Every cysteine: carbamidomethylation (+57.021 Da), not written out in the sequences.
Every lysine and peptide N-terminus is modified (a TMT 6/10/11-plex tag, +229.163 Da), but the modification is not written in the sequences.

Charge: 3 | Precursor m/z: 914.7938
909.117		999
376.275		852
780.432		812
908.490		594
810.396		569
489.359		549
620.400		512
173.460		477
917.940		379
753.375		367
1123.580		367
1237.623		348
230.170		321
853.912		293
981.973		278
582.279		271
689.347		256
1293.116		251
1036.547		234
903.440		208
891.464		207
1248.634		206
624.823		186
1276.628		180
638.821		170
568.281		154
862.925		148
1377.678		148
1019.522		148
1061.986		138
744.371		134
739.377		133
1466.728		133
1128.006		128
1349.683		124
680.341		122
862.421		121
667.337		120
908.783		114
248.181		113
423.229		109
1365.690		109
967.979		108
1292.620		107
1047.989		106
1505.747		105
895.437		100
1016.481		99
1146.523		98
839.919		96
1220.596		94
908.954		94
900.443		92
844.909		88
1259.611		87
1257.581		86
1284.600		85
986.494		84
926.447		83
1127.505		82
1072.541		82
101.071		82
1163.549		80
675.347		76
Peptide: CLRGEGTCITQNSQQCMLK [0.99]
Modified residues: only the fixed ones; Molecular formula: C105[13C]8H194N32[15N]2O36S4; Calculated monoisotopic mass: 2741.3487 Da; Error: +4.0 ppm; Explained intensity: 78%; Bond coverage: 12 of 18; Organism: Homo sapiens; Precursor neutral mass: 2741.360 Da; Stretches of unproven order: C1-E5, G6-C8
Explained peaks:
- 376.275: y1
- 489.359: y2
- 620.400: y3
- 780.432: y4
- 908.490: y5
- 1036.547: y6
- 1123.580: y7
- 1237.623: y8
- 1365.690: y9
- 1466.728: y10
- 423.229: b5++
- 1163.549: b8
- 582.279: b8++
- 1276.628: b9
- 638.821: b9++
- 1377.678: b10
- 689.347: b10++
- 1505.747: b11
- 753.375: b11++
- 810.396: b12++
- 853.912: b13++
- 917.940: b14++
- 981.973: b15++
- 1061.986: b16++
- 1127.505: b17++
- 891.464: y5-NH3
- 1019.522: y6-NH3
- 1220.596: y8-NH3
- 986.494: b7-NH3
- 1146.523: b8-NH3
- 1259.611: b9-NH3
- 680.341: b10-H2O++
- 744.371: b11-H2O++
- 844.909: b13-H2O++
- 1248.634: a9
- 1349.683: a10
- 908.783: prec-H2O+++
- 909.117: prec-NH3+++
- 101.071: Imm-Q
- 230.170: whole tag
- 1128.006: b17++ isotope

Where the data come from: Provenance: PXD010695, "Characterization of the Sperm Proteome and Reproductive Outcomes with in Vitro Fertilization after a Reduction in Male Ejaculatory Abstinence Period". organism=Homo sapiens. The sample: material: sperm from semen; clinical group: normal. Digestion: trypsin. These are HCD spectra acquired on Orbitrap Fusion.